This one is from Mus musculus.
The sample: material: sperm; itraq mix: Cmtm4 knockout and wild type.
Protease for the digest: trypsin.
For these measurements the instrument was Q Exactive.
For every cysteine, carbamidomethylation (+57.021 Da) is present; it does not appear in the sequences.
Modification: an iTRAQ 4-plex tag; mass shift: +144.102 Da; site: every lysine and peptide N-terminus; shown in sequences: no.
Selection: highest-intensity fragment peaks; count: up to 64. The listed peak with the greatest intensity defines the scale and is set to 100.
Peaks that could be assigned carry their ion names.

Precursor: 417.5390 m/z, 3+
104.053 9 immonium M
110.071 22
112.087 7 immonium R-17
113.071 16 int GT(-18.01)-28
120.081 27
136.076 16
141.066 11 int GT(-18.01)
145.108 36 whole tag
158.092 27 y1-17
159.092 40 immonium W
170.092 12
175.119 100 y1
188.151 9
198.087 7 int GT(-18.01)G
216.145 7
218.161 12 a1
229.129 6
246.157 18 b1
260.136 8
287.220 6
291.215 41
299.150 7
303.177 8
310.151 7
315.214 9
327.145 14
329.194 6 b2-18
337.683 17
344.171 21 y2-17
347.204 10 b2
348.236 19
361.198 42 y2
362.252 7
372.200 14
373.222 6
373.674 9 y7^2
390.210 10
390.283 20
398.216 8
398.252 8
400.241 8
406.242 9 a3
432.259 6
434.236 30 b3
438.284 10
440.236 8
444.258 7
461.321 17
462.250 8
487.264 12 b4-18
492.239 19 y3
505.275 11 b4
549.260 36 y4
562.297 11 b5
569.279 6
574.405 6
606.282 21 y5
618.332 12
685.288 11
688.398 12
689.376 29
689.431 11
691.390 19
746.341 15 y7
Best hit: TTSAGT(-18.01)GGMWR, probability 90%
Elemental formula: C50[13C]3H83N16[15N]O16S
Bonds covered: 10 of 10
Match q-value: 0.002
Measured neutral mass: 1249.595 Da